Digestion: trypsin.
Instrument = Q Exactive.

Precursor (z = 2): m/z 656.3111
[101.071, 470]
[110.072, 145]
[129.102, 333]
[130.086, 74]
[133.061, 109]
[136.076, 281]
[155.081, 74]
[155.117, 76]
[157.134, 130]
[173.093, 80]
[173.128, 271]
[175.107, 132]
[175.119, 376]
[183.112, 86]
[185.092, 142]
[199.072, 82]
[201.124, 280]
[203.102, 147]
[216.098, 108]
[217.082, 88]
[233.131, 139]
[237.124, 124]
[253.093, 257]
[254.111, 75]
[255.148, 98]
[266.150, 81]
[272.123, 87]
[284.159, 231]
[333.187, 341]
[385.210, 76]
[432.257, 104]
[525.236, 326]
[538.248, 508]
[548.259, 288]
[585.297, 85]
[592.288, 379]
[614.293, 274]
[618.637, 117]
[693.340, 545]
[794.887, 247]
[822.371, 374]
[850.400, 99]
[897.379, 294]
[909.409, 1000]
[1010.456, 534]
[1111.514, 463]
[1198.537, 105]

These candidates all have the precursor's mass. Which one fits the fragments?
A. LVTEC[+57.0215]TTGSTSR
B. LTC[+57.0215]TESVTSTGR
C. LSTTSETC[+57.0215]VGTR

Option C, LSTTSETC[+57.0215]VGTR. Matched b and y ions by option: 2 for A, 3 for B and 11 for C.

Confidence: confident
Fragment ions: 909.409 (y8); 693.340 (y6); 1010.456 (y9); 1111.514 (y10); 592.288 (y5); 175.119 (y1); 822.371 (y7); 333.187 (y3); 201.124 (b2); 173.128 (a2); 284.159 (b3-H2O); 203.102 (int. TT); 185.092 (int. TT-H2O); 175.107 (int. TT-CO); 1198.537 (y11); 432.257 (y4); 217.082 (int. SE); 183.112 (b2-H2O); 199.072 (int. SE-H2O); 385.210 (b4-H2O)